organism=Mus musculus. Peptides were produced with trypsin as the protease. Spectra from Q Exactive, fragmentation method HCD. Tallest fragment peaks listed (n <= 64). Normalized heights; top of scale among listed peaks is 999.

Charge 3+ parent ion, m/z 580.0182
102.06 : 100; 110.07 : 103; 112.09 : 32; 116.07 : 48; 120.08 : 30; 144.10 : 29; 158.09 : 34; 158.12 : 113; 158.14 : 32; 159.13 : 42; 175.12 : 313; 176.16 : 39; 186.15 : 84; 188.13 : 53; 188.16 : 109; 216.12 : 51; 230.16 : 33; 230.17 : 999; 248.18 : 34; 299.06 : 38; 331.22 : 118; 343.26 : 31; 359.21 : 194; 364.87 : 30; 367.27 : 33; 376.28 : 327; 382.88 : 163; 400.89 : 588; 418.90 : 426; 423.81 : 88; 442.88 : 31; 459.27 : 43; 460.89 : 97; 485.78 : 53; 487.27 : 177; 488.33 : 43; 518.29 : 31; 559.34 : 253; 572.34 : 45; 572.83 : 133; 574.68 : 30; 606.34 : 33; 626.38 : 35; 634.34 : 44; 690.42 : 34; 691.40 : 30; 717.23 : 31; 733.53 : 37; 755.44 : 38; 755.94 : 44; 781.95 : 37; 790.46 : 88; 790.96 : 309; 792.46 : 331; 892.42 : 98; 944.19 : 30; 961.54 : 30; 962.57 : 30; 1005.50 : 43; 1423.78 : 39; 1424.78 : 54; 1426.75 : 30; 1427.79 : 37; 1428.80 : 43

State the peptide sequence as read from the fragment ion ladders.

The neutral mass calculated from the precursor m/z 580.0182 and charge 3+ is 1737.033 Da.

b-ion series, N-terminus onward, starting at 1.007 (a proton):
b1 359.21: +358.20 = E with the terminal +229.16
b2 487.27: +128.06 = Q
b3 634.34: +147.07 = F
b5 892.42: +258.08 = perhaps E + E
b6 1005.50: +113.08 = L/I
Interval from the last b ion to the full peptide (MH+ less H2O): 714.53 = perhaps K(+229.16) + K(+229.16)

So far the sequence reads [TMT6plex]-EQF{258.08}L{714.53}, with masses in place of the unread parts. L stands for leucine or isoleucine, which have the same mass.

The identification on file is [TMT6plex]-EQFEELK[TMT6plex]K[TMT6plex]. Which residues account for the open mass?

EE accounts for the 258.08 gap (calc. 258.085).
K[TMT6plex]K[TMT6plex] accounts for the 714.53 gap (calc. 714.516).
Calculated mass 1737.028 Da; observed 1737.033 Da.

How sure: firm
Fragment annotation: immonium E 102.06, immonium F 120.08, intact tag 230.17, a1+ 331.22, b1+ 359.21, y2++ 367.27, y1+ 376.28, y3++ 423.81, a2+ 459.27, b2+ 487.27, y4++ 488.33, a3+ 606.34, y6++ 626.38, b3+ 634.34, y7++ 690.42, y2+ 733.53, b5+ 892.42, b6+ 1005.50